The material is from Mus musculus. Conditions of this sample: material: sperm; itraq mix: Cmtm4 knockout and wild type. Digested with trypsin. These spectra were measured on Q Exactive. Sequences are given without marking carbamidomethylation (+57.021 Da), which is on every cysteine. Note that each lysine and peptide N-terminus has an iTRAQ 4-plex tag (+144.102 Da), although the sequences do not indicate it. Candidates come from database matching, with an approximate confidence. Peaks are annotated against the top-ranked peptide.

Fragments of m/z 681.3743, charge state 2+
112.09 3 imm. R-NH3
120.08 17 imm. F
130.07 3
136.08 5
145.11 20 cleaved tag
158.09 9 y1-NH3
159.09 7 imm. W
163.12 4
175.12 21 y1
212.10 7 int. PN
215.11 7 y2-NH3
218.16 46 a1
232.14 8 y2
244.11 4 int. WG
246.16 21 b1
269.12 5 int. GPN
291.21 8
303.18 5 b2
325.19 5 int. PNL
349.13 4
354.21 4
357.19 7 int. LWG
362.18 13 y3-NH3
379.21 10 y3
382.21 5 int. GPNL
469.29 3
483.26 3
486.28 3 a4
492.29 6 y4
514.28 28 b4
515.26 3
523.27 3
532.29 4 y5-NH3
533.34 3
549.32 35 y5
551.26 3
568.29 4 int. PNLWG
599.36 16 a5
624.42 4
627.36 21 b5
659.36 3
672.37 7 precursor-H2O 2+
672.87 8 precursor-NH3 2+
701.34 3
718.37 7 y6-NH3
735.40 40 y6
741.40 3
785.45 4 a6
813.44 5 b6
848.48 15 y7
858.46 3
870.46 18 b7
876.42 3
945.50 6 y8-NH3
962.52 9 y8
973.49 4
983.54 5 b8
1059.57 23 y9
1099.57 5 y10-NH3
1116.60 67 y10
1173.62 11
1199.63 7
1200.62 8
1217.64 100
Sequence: TGPNLWGLFGR
Reliability: confident, 99%
PTMs: only the fixed ones
Chemical formula: C61[13C]3H96N17[15N]O15
Theoretical neutral mass: 1360.7374 Da
Error: -2.4 ppm
Cleavages seen: 10 of 10
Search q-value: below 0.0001
Protein: Cytochrome c, testis-specific (Cyct, P00015)
Residues: 29-39
Taxon: Mus musculus
Observed mass: 1360.734 Da
Stretches of unproven order: none